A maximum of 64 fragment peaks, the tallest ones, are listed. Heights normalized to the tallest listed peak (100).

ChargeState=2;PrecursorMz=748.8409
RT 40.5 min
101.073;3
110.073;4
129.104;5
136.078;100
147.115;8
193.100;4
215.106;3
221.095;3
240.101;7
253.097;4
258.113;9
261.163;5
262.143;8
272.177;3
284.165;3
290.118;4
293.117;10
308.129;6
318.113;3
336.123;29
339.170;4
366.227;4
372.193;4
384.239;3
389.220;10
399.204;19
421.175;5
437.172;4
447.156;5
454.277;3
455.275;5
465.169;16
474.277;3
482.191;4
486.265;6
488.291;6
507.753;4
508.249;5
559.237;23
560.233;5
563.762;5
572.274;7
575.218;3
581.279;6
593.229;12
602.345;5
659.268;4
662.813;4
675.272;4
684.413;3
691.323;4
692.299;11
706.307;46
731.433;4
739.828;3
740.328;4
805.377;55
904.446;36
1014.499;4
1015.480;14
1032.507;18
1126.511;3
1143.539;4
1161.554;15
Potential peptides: {"DGYEQVVFC(+57.02)HDK": 0.99}
Elemental formula: C65H93N17O22S; Explained intensity: 85%; Source protein: Branched-chain amino acid dehydrogenase (bcd, A0A1D2KIR8); Position in protein: 9-20; Taxon: Brochothrix thermosphacta; Precursor neutral mass: 1495.667 Da
Peak labels: 101.073 imm Q | 110.073 imm H | 129.104 y1-H2O | 136.078 imm Y | 147.115 y1 | 193.100 int. GY-CO | 221.095 int. GY | 240.101 int. EQ-H2O | 253.097 int. HD | 258.113 int. EQ | 262.143 y2 | 293.117 int. YE | 308.129 a3 | 318.113 b3-H2O | 336.123 b3 | 399.204 y3 | 421.175 int. YEQ | 437.172 a4 | 447.156 b4-H2O | 465.169 b4 | 474.277 int. QVVF | 507.753 y8-H2O++ | 508.249 y8-NH3++ | 559.237 y4 | 572.274 y9-H2O++ | 575.218 b5-H2O | 581.279 y9++ | 593.229 b5 | 662.813 y10++ | 675.272 b6-NH3 | 691.323 y11++ | 692.299 b6 | 706.307 y5 | 739.828 parent-H2O++ | 740.328 parent-NH3++ | 805.377 y6 | 904.446 y7 | 1014.499 y8-H2O | 1015.480 y8-NH3 | 1032.507 y8 | 1143.539 y9-H2O | 1161.554 y9

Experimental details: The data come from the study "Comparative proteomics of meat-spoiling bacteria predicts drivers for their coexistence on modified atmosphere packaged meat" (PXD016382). Conditions of this sample: material: bacterial cells; medium: meat simulation medium; time: exponential growth phase. Peptides were generated by digestion with trypsin. Instrument: Q Exactive HF-X, HCD.